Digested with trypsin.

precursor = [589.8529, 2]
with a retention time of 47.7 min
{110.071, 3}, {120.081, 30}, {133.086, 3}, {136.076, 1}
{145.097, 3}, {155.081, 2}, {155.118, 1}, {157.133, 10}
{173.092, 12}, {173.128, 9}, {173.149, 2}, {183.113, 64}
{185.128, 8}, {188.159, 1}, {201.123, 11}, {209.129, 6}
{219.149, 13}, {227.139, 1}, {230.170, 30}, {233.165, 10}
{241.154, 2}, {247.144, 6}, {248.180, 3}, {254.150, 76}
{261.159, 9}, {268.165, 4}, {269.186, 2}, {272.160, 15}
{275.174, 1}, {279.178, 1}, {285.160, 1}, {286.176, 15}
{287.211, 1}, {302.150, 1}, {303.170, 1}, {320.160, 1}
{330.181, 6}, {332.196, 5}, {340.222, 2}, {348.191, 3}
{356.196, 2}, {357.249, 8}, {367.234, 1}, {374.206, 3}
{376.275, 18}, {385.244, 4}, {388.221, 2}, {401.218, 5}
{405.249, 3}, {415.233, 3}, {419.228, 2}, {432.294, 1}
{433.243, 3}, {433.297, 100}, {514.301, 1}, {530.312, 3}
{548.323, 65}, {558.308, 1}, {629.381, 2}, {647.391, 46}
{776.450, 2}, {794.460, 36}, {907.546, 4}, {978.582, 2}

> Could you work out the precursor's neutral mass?
Multiplying (m/z − 1.00728) by 2 gives a neutral mass of 1177.691 Da.

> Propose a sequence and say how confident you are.
- VTALFVDGK[TMT6plex] (prob. 0.99)

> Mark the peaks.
{"120.081": "imm(F)", "145.097": "internal-TA-CO", "155.081": "internal-TA-H2O", "157.133": "internal-AL-CO", "173.092": "internal-TA", "173.128": "a2", "183.113": "b2-H2O", "185.128": "internal-AL", "201.123": "b2", "219.149": "internal-FV-CO", "230.170": "whole tag", "233.165": "internal-LF-CO", "247.144": "internal-FV", "254.150": "b3-H2O", "261.159": "internal-LF", "268.165": "internal-TAL-H2O", "272.160": "b3", "286.176": "internal-TAL", "332.196": "internal-ALF", "357.249": "a4", "367.234": "b4-H2O", "376.275": "y1", "385.244": "b4", "433.243": "internal-TALF", "433.297": "y2", "514.301": "b5-H2O", "530.312": "y3-H2O", "548.323": "y3", "629.381": "y4-H2O", "647.391": "y4", "776.450": "y5-H2O", "794.460": "y5", "907.546": "y6", "978.582": "y7"}

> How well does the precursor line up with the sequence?
The calculated value is m/z 589.8528, and the resulting error is +0.2 ppm.